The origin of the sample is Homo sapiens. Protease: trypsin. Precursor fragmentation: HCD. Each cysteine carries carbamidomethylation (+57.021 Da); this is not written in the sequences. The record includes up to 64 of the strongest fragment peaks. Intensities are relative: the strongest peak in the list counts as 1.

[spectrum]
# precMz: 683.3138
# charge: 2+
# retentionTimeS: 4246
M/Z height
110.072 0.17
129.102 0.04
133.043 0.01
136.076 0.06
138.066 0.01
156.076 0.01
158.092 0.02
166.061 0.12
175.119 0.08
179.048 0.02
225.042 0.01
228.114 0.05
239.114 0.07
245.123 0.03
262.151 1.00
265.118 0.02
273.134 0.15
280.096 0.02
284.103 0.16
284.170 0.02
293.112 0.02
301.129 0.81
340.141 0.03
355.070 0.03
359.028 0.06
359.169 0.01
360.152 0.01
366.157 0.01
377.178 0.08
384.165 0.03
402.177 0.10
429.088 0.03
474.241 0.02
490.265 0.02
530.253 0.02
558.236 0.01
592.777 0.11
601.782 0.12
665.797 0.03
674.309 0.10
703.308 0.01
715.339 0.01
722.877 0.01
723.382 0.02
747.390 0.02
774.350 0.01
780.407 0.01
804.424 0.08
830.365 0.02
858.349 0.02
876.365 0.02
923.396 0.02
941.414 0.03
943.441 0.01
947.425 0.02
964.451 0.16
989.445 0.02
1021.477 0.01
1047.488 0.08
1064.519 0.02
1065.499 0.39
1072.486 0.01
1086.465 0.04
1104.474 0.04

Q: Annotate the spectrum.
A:
175.119,y1 +R
262.151,y2 +S
377.178,y3 +N[Deamidated]
490.265,y4 +L
804.424,y8
964.451,y9 +C
1065.499,y10 +T
601.782,y11^2 +H
301.129,b2 +YH
402.177,b3 +T
876.365,b8
989.445,b9 +L
1104.474,b10 +N[Deamidated]
158.092,y1-NH3
245.123,y2-NH3
359.169,y3-H2O
360.152,y3-NH3
947.425,y9-NH3
1047.488,y10-H2O
592.777,y11-H2O^2
384.165,b3-H2O
858.349,b8-H2O
1086.465,b10-H2O
273.134,a2
674.309,p-H2O^2
239.114,int. HT
110.072,immonium H
133.043,immonium C(cam)
136.076,immonium Y

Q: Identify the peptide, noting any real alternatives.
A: YHTCGGSLLN[Deamidated]SR
Confidence: 99%